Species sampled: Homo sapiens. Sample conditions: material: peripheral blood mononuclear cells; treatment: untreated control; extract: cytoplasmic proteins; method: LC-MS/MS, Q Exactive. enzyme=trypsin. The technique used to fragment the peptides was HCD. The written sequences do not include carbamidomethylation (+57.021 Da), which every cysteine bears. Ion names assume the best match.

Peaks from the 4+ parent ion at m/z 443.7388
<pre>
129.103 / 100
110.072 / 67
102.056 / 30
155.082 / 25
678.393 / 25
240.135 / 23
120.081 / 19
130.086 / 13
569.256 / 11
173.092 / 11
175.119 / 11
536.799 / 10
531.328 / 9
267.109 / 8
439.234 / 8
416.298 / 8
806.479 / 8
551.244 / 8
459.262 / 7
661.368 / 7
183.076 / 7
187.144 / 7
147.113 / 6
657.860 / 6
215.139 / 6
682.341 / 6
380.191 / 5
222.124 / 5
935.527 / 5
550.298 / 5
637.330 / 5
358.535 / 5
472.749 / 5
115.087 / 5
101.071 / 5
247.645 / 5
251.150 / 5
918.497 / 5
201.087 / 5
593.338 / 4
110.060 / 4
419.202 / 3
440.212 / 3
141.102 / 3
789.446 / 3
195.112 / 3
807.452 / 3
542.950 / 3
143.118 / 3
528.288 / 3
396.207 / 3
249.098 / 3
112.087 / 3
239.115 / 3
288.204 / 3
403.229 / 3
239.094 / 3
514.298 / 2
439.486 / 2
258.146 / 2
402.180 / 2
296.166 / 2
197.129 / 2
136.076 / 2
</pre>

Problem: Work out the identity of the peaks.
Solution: 102.056 a1; 110.072 imm(H); 112.087 imm(R-NH3); 120.081 imm(F); 129.103 y1-H2O; 130.086 y1-NH3; 147.113 y1; 173.092 a2; 183.076 b2-H2O; 201.087 b2; 239.115 int. HE-CO; 240.135 int. EK-H2O; 249.098 int. HE-H2O; 251.150 int. LH; 258.146 int. EK; 267.109 int. HE; 380.191 int. ELH; 416.298 y3; 419.202 b7++; 439.234 p-H2O++++; 439.486 p-NH3++++; 440.212 b4-H2O; 459.262 y7-H2O++; 514.298 y4-NH3; 528.288 y8-NH3++; 531.328 y4; 536.799 y8++; 569.256 b5-H2O; 593.338 y9++; 657.860 y10++; 661.368 y5-NH3; 678.393 y5; 682.341 b6-H2O; 806.479 y6; 918.497 y7-NH3; 935.527 y7

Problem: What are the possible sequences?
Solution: EAEKELHEKFDRLK
Estimated probability: 99%
Other candidates: none